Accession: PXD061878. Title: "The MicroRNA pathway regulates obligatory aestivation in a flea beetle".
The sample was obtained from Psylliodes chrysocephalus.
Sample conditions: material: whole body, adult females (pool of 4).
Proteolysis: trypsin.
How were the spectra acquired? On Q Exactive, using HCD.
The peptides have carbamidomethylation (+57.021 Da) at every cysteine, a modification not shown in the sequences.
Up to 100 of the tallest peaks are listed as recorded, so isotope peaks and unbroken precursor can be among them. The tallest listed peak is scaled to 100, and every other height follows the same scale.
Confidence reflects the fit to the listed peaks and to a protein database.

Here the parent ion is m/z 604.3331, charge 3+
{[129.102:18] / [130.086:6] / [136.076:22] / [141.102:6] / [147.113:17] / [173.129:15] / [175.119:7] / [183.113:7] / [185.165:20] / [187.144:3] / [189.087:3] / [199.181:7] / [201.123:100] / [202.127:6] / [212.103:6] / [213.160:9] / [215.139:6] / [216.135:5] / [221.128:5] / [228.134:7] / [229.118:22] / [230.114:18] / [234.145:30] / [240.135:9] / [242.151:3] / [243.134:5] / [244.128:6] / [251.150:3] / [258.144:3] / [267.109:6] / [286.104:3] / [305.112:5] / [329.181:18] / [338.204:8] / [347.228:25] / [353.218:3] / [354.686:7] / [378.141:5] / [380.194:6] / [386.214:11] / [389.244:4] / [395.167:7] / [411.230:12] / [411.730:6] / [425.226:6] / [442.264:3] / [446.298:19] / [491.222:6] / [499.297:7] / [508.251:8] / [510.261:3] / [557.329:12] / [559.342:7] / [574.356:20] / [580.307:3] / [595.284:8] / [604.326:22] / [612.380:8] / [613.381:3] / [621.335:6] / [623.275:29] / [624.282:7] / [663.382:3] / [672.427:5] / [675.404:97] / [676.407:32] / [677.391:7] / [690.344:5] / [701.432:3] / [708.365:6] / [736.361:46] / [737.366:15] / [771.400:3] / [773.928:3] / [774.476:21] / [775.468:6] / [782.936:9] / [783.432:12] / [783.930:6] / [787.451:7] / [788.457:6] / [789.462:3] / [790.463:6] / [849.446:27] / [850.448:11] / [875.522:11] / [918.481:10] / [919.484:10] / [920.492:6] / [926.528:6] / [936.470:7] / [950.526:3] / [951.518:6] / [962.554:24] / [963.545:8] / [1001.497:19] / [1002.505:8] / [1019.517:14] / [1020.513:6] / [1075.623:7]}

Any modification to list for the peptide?
Negative.

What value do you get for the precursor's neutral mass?
The calculation (m/z − 1.00728) × 3 returns 1809.977 Da.

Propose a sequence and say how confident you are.
DLQEHILSTVTQVLSK
ID confidence: 0.99

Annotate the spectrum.
m/z 129.102: y1-H2O
m/z 130.086: y1-NH3
m/z 147.113: y1
m/z 185.165: internal VL-CO
m/z 189.087: internal ST
m/z 201.123: a2
m/z 202.127: a2 iso1
m/z 212.103: internal TQ-H2O
m/z 213.160: internal VL
m/z 215.139: y4-NH3(2+)
m/z 216.135: y2-H2O
m/z 228.134: internal QV
m/z 229.118: b2
m/z 230.114: internal TQ
m/z 234.145: y2
m/z 242.151: internal LQ
m/z 251.150: internal HI
m/z 267.109: internal EH
m/z 329.181: a3
m/z 338.204: y6(2+)
m/z 347.228: y3
m/z 380.194: internal EHI
m/z 395.167: internal QEH
m/z 425.226: b7(2+)
m/z 442.264: internal TQVL
m/z 446.298: y4
m/z 508.251: internal LQEH
m/z 510.261: b9-H2O(2+)
m/z 557.329: y5-NH3
m/z 574.356: y5
m/z 595.284: a5
m/z 623.275: b5
m/z 624.282: b5 iso1
m/z 675.404: y6
m/z 676.407: y6 iso1
m/z 708.365: a6
m/z 736.361: b6
m/z 737.366: b6 iso1
m/z 774.476: y7
m/z 782.936: y14-H2O(2+)
m/z 783.432: y14-NH3(2+)
m/z 783.930: y14-NH3(2+) iso1
m/z 849.446: b7
m/z 850.448: b7 iso1
m/z 875.522: y8
m/z 936.470: b8
m/z 962.554: y9
m/z 1019.517: b9-H2O
m/z 1020.513: b9-H2O iso1

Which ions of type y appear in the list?
y1, y2, y3, y4, y5, y6, y7, y8 and y9.